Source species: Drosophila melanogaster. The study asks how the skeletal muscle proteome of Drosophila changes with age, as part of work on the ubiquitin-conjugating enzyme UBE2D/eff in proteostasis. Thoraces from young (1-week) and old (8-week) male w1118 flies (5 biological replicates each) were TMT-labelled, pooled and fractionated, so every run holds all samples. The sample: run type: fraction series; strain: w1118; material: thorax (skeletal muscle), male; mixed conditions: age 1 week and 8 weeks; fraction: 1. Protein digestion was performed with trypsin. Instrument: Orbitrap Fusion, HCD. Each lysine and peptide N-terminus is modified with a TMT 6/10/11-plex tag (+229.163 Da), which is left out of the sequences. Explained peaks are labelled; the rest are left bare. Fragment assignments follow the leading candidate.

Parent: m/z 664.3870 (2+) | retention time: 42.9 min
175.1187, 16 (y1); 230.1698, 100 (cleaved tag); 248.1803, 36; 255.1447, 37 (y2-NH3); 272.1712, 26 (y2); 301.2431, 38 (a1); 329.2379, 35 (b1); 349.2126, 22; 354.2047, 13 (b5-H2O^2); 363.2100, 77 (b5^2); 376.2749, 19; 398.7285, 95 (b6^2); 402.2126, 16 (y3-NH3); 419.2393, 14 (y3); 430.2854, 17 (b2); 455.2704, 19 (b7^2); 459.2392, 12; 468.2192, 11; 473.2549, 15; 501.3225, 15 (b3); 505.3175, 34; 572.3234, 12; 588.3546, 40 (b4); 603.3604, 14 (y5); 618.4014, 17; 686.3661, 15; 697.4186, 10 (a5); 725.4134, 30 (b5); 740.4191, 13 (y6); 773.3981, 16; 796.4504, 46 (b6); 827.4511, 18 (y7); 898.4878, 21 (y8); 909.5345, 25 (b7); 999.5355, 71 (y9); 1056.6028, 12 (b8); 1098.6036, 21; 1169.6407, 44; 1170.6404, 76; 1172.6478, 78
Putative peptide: VTASHAIFPR, 99%
Modifications: only the fixed ones
Molecular formula: C58[13C]4H99N16[15N]O15
Calculated mass: 1326.7611 Da
Intensity explained: 66%
From protein: Ca[2+] channel Muscle-specific alpha2/delta subunit, isoform A (Ca-Ma2d, Q8IP22)
Organism: Drosophila melanogaster